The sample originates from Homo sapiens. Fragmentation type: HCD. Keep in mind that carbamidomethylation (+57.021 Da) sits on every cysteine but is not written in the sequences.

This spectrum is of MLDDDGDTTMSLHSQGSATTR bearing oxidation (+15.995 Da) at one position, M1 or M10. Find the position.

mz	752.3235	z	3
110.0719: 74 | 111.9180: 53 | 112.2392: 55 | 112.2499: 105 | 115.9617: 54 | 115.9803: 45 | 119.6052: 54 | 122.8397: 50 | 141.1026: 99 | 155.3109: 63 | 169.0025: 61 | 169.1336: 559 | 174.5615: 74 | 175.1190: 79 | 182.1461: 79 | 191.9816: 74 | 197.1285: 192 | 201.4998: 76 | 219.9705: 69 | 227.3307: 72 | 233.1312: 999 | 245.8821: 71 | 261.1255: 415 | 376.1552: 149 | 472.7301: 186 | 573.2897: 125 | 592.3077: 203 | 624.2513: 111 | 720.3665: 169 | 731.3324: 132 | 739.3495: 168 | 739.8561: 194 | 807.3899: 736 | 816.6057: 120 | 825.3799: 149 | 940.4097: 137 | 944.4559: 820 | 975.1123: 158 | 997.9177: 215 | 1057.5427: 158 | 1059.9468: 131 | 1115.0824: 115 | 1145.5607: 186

The evidence from b2 at 261.1255, y14 2+ at 739.3495 and y19 2+ at 997.9177 fits M1 and not M10. M1 is the modified position, so the peptide reads M[+15.9949]LDDDGDTTMSLHSQGSATTR.

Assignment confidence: 0.99
What each peak is: 110.0719: imm. H, 175.1190: y1, 197.1285: b2-CH4SO, 233.1312: a2, 261.1255: b2, 376.1552: b3, 472.7301: y9 2+, 592.3077: y6, 720.3665: y7, 739.3495: y14 2+, 739.8561: y14 2+ 13C, 807.3899: y8, 825.3799: y16 2+, 940.4097: y18 2+, 944.4559: y9, 997.9177: y19 2+, 1057.5427: y10